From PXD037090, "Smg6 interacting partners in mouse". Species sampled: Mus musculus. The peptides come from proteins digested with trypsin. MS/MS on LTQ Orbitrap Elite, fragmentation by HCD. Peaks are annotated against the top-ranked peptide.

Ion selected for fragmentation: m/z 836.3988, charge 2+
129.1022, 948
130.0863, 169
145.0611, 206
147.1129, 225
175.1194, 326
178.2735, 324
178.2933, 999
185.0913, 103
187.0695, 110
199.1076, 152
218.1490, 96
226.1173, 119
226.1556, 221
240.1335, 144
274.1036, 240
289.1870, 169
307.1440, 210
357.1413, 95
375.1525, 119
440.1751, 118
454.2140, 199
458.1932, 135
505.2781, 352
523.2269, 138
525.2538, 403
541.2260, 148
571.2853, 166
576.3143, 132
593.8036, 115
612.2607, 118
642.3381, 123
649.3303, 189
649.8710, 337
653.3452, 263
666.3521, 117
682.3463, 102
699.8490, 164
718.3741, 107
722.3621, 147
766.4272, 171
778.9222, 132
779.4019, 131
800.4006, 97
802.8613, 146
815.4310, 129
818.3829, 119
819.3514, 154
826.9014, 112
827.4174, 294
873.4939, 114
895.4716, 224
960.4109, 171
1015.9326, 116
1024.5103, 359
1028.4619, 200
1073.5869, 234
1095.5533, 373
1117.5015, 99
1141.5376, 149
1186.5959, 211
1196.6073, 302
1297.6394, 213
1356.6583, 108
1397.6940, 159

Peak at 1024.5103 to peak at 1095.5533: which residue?
The interval measures 71.0430 and matches alanine (A), residue mass 71.0371.

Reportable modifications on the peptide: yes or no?
Yes, this peptide carries carbamidomethylation on C14.

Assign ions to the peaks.
y1 (147.1129); y2 (307.1440); y3 (454.2140); y4 (525.2538); y5 (653.3452); y6 (766.4272); y7 (895.4716); y8 (1024.5103); y9 (1095.5533); y10 (1196.6073); y11 (1297.6394); y11++ (649.3303); y12++ (699.8490); b2 (145.0611); b3 (274.1036); b4 (375.1525); y1-H2O (129.1022); y1-NH3 (130.0863); b4-H2O (357.1413); b5-H2O (458.1932)

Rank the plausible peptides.
SGETTTAEEIKAFC(+57.02)K
Estimated confidence: 99%

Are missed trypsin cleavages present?
Missed cleavage count: 1; located after K11.